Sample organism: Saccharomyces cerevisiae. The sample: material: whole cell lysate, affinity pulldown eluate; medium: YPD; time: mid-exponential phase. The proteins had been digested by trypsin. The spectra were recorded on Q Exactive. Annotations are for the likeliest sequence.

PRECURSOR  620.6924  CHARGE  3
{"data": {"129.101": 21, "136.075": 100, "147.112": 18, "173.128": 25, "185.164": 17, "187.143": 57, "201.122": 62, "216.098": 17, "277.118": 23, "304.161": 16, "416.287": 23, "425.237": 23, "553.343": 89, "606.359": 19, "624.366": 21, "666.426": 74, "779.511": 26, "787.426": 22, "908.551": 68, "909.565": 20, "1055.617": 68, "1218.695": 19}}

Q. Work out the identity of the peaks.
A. 147.11 -> y(1) +K | 416.29 -> y(4) +GVL | 553.34 -> y(5) +H | 666.43 -> y(6) +I | 779.51 -> y(7) +I | 908.55 -> y(8) +E | 1055.62 -> y(9) +F | 1218.70 -> y(10) +Y | 216.10 -> b(2) +QS | 129.10 -> y(1)-H2O | 425.24 -> b(4)-NH3 | 624.37 -> b(6)-H2O | 787.43 -> b(7)-H2O | 173.13 -> int. SL-CO | 201.12 -> int. SL | 277.12 -> int. FE | 136.08 -> imm Y

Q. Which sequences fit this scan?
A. QSLLSLYFEIIHGVLK (prob. 99%)